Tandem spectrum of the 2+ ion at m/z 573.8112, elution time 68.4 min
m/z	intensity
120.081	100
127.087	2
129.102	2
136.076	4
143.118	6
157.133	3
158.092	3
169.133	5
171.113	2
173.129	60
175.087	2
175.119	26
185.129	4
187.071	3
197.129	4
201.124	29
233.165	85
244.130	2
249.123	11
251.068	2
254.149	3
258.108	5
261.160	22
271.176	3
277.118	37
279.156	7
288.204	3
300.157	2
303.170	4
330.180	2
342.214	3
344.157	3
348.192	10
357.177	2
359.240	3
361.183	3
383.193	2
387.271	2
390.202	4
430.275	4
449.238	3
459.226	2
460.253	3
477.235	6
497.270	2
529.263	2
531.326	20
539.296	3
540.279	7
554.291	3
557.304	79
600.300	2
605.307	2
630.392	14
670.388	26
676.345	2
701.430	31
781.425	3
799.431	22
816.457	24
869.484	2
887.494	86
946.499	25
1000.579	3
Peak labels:
m/z 120.08: immonium F
m/z 557.30: y5
m/z 173.13: a2
m/z 277.12: int(FE)
m/z 201.12: b2
m/z 175.12: y1
m/z 670.39: y6
m/z 946.50: y8
m/z 799.43: y7
m/z 249.12: int(FE-CO)
m/z 348.19: b3
m/z 540.28: y5-NH3
m/z 279.16: y5++
m/z 477.24: b4
m/z 169.13: int(PV-CO)
m/z 197.13: int(PV)
m/z 390.20: int(LFE)
m/z 460.25: y4
m/z 781.43: y7-H2O
m/z 158.09: y1-NH3
m/z 539.30: y5-H2O
m/z 361.18: y3
m/z 449.24: a4
m/z 344.16: y3-NH3
m/z 187.07: int(GE)
m/z 254.15: int(PVG)
m/z 383.19: int(PVGE)
m/z 330.18: b3-H2O
m/z 459.23: b4-H2O
Call: SLFEIPVGER (99%)
Modifications: none; Source protein: asparagine--tRNA ligase (PTSG_08758, F2UKL7); Species: Salpingoeca rosetta; Residues the ladder does not order: S1-L2, G8-E9
Probably mixed in: FIADAVTAALR/2 at m/z 574.33, with b2 261.16, y2 288.20, y3 359.24, y4 430.28, y5 531.33, y6 630.39, y7 701.43, y8 816.46, y9 887.49, y10 1000.58

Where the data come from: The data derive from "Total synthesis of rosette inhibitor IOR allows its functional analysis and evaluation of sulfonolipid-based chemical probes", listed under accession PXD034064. Digestion was done with trypsin.